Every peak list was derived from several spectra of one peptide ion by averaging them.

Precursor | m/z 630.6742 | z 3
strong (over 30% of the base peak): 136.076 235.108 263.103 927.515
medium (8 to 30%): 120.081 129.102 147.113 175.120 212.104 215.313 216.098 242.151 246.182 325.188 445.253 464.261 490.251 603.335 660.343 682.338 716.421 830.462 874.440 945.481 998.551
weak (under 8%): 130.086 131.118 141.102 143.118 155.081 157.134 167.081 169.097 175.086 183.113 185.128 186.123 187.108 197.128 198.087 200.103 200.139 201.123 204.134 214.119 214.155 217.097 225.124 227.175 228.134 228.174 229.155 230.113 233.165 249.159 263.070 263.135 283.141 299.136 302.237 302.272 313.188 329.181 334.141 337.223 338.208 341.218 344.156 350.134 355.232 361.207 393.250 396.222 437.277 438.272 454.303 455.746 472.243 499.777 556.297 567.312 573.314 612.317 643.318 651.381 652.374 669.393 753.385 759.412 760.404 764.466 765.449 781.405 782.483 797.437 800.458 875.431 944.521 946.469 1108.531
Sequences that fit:
1. QIIVSQLYADVSQGNVR | confident, 99%
Modified residues: none
Calculated mass: 1889.0007 Da
Explained intensity: 26%
Bonds covered: 12 of 16
From protein: Uncharacterized lipoprotein YajG (yajG, P0ADA5)
Residues: 104-120
Protein's organism: Escherichia coli
Order not fixed by the main ion series: Q1-I2, S5-Q6, G14-V16
Annotation:
136.076	Imm-Y
660.343	y6
175.120	y1
445.253	y4
242.151	b2
874.440	y8
945.481	y9
759.412	y7
573.314	y5
214.155	a2
338.208	b3-NH3
764.466	b7-H2O
651.381	b6-H2O
350.134	int. YAD
946.469	y9 M+1
329.181	int. SQL
765.449	b7-NH3
355.232	b3
669.393	b6
454.303	b4
437.277	b4-NH3
782.483	b7
1108.531	y10
875.431	y8 M+1
225.124	b2-NH3
643.318	y6-NH3
652.374	b6-NH3
760.404	y7 M+1
337.223	b3-H2O

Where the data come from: The biological source of the sample is Escherichia coli. Fragmentation was done with HCD.